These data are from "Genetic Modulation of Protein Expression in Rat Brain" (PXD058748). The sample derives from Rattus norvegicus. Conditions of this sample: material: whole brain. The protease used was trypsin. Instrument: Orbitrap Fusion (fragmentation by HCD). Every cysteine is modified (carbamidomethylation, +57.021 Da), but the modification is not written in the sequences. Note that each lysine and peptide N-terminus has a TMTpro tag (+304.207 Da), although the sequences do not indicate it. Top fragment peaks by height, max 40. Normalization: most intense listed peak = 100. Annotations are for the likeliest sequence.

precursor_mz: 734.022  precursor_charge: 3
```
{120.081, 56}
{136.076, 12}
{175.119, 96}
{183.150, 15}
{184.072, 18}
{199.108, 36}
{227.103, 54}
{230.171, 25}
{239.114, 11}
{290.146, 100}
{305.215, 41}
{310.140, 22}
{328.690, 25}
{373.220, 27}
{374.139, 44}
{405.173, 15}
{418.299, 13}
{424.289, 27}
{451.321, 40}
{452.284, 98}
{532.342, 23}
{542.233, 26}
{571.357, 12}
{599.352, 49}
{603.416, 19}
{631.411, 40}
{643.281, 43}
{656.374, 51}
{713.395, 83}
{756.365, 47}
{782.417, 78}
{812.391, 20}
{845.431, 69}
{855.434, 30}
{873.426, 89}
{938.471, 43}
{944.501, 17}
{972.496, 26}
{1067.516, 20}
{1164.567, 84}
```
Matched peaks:
290.146,y2
452.284,b1
175.119,y1
873.426,b5
1164.567,y10-64
713.395,b4
845.431,a5
120.081,immonium F
227.103,int. PE
656.374,b3
599.352,b2
756.365,y6
374.139,int. PEM[+15.9949]
938.471,y8-64
643.281,y5
305.215,tag ion
199.108,int. PE-28
855.434,y7
424.289,a1
972.496,b6
542.233,y4
1067.516,y9-64
944.501,a6
405.173,y3
571.357,a2
239.114,int. TH
Suggested sequence: FFGGCVPEM[+15.9949]VLTHDDR, firm, 99%
Formula: C90[13C]7H147N23[15N]2O29S2 | Calculated monoisotopic mass: 2199.0414 Da | Intensity explained: 77% | Backbone bonds with an ion: 13 of 15 | Protein match: Methionine--tRNA ligase, cytoplasmic (Mars1, D3Z941) | Organism: Rattus norvegicus | Order not shown by the fragments: P7-M9